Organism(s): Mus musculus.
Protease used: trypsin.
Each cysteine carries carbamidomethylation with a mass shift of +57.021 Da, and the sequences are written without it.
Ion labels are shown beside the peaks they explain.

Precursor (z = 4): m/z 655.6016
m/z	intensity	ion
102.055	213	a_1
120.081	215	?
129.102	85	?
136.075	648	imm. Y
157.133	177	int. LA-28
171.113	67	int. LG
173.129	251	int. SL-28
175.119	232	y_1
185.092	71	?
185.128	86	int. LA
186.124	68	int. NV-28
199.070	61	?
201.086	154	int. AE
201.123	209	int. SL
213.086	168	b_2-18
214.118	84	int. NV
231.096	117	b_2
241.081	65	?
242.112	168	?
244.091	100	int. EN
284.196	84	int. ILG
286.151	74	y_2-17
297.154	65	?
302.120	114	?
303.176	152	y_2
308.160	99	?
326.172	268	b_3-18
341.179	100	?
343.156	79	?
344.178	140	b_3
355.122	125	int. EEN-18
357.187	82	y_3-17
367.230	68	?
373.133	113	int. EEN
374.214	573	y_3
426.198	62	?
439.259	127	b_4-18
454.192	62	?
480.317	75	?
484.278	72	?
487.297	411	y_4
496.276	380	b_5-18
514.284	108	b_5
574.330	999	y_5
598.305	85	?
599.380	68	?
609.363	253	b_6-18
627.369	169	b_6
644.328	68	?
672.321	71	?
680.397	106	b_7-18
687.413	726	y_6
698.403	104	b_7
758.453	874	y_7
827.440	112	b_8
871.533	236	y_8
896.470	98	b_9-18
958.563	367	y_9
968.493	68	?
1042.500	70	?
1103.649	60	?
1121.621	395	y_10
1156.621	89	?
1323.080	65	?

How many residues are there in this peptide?
24 amino acid residues.

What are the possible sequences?
#1 ETILGLAESLEENVYSIALSLAQR [99%]

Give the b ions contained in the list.
b2, b3, b5, b6, b7 and b8.

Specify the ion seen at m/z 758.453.
Ion y_7 is the peak at m/z 758.453: the last 7 residues (ALSLAQR), charge 1+.

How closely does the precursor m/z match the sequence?
Theoretical m/z 655.6024; mass error -1.2 ppm.